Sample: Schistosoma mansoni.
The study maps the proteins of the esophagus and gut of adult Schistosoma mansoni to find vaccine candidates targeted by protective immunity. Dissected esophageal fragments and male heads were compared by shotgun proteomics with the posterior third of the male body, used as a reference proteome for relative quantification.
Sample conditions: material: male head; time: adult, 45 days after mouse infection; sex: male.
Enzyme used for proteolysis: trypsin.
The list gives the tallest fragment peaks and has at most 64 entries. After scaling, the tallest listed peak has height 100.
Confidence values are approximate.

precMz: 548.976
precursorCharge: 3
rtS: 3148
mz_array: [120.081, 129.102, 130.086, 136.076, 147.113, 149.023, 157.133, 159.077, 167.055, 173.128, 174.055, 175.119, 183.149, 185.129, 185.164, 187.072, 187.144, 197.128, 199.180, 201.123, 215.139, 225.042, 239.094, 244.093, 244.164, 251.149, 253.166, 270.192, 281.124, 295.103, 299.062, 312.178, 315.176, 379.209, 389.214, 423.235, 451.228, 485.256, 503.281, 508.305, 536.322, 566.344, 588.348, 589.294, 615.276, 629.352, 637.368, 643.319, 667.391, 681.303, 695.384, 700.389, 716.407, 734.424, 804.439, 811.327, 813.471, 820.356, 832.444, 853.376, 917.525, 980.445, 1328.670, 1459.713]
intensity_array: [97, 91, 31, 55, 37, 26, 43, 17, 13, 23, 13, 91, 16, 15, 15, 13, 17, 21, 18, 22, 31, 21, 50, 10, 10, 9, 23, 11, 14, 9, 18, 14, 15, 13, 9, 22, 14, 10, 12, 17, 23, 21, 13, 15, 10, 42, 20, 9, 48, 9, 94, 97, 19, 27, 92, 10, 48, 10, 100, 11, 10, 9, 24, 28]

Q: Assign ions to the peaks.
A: 175.119 [y_1 +R], 312.178 [y_2 +H], 629.352 [y_5 +GFI], 315.176 [y_5++], 700.389 [y_6 +A], 813.471 [y_7 +L], 270.192 [b_2 +LR], 566.344 [b_5 +PAQ], 695.384 [b_6 +E], 832.444 [b_7 +H], 253.166 [b_2-NH3], 667.391 [a_6], 379.209 [internal HLAG], 451.228 [internal EHLA], 120.081 [F immonium]

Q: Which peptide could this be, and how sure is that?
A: LRPAQEHLAGFIHR
Reliability: very strong, 99%
Alternative assignments: nothing close

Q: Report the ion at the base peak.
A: That's b_7 at m/z 832.444, in other words the first 7 residues (LRPAQEH), charge 1+.

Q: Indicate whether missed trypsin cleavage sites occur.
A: None present.

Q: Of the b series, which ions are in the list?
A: b2, b5, b6 and b7.

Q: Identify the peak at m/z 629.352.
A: Ion y_5 is the peak at m/z 629.352: the last 5 residues (GFIHR), charge 1+.